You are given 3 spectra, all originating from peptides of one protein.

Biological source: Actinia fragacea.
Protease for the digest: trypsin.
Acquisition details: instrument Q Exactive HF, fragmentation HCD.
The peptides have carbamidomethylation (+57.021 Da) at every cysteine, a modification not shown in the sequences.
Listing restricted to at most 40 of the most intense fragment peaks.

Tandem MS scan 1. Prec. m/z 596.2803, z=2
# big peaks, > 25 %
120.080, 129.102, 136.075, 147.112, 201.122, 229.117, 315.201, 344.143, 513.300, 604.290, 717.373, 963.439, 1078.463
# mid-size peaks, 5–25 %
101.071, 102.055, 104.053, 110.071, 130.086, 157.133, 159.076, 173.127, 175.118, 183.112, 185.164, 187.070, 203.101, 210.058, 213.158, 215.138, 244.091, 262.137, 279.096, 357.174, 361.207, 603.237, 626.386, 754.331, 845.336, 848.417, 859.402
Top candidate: LDDMINEVDK
Probability correct: 99%
Not ruled out: nothing close
Fragment annotation:
y1-H2O 129.102
b3 344.143
a2 201.122
y8 963.439
y5 604.290
y6 717.373
b2 229.117
y9 1078.463
y1 147.112
y7 848.417
y2 262.137
imm E 102.055
y3 361.207
y1-NH3 130.086
imm M 104.053
int. INE 357.174

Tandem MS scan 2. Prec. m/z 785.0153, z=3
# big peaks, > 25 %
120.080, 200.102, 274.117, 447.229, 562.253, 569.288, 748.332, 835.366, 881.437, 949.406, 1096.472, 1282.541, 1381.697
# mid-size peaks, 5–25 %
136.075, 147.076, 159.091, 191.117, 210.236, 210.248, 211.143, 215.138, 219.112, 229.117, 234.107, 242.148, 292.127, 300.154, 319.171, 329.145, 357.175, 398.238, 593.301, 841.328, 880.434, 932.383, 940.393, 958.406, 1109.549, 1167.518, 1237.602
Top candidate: AQEQEEGSVLDAFNSWDQSGR
Probability correct: 99%
Not ruled out: nothing close
Fragment annotation:
imm F 120.080
y8 949.406
y7 835.366
y5 562.253
y6 748.332
y9 1096.472
b2 200.102
y4 447.229
int. SW 274.117
y11 1282.541
int. AF 219.112
b9-H2O 940.393
y8-NH3 932.383
y10 1167.518
int. LD 229.117
b8-H2O 841.328
b9 958.406
int. AF-CO 191.117
imm W 159.091
y3 319.171
int. LDA 300.154
b3 329.145

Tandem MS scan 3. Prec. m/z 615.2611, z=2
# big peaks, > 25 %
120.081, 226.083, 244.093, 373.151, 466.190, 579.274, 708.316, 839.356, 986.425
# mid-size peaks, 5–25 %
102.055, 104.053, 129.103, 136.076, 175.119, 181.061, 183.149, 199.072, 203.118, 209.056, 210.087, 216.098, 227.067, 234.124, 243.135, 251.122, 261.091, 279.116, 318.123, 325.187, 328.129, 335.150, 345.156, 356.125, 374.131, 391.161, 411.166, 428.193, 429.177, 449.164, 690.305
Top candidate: ENFMELMCR
Probability correct: 99%
Not ruled out: nothing close
Fragment annotation:
y5 708.316
imm F 120.081
y6 839.356
y4 579.274
b2 244.093
b2-H2O 226.083
y7 986.425
y3 466.190
b3-H2O 373.151
y1 175.119
y2 335.150
y2-NH3 318.123
y5-H2O 690.305
a1 102.055
b3 391.161
int. ME 261.091
imm M 104.053
int. FM-CO 251.122
y3-NH3 449.164
b2-NH3 227.067
a2 216.098
int. FM 279.116
b3-NH3 374.131
int. EL 243.135

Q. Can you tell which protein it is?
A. Calmodulin-like protein 12 (LOC116305655, A0A6P8IVY0, Actinia tenebrosa).

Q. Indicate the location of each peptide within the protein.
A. AQEQEEGSVLDAFNSWDQSGR (80-100), LDDMINEVDK (230-239), ENFMELMCR (248-256).

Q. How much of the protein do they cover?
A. That is 40 of 327 residues, so 12%.